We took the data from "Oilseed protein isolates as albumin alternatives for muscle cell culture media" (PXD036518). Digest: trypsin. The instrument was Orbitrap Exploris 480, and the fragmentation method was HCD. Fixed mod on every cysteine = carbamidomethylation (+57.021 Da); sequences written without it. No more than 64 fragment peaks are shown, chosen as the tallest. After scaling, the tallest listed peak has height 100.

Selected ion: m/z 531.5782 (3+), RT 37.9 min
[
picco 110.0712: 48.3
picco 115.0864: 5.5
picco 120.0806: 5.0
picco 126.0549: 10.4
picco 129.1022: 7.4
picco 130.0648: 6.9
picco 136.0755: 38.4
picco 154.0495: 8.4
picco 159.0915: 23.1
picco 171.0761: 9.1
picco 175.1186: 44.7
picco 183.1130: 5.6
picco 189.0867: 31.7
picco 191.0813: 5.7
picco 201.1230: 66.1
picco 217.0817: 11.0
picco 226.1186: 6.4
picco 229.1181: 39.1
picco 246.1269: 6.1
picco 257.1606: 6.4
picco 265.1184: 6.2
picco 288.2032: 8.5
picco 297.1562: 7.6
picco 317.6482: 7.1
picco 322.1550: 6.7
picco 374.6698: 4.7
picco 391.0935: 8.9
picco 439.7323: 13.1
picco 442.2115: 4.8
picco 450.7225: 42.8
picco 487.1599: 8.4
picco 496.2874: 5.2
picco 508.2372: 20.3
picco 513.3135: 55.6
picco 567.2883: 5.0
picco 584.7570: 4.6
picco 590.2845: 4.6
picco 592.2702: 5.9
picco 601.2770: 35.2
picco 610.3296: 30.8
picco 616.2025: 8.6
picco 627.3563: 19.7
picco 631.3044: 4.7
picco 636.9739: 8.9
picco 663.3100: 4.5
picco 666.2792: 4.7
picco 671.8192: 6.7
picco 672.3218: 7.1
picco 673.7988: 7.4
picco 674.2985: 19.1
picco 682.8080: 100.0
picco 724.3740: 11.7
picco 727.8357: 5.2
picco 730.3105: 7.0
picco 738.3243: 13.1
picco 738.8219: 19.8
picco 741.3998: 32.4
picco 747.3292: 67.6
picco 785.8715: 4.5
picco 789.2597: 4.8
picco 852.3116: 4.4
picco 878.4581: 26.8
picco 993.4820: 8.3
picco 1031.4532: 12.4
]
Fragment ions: 175.1186 [y_1] | 288.2032 [y_2] | 513.3135 [y_4] | 257.1606 [y_4(2+)] | 627.3563 [y_5] | 741.3998 [y_6] | 878.4581 [y_7] | 439.7323 [y_7(2+)] | 508.2372 [y_8(2+)] | 601.2770 [y_9(2+)] | 682.8080 [y_10(2+)] | 747.3292 [y_11(2+)] | 229.1181 [b_2] | 496.2874 [y_4-NH3] | 610.3296 [y_5-NH3] | 724.3740 [y_6-NH3] | 592.2702 [y_9-H2O(2+)] | 673.7988 [y_10-H2O(2+)] | 674.2985 [y_10-NH3(2+)] | 738.3243 [y_11-H2O(2+)] | 738.8219 [y_11-NH3(2+)] | 201.1230 [a_2] | 226.1186 [int PQ] | 487.1599 [int YWD(na)] | 616.2025 [int EYWD(na)] | 110.0712 [imm. H] | 136.0755 [imm. Y] | 159.0915 [imm. W]
Assignment: VEYWDHNNPQIR with a sodium ion in place of a proton (+21.982 Da); the site is not settled (90%)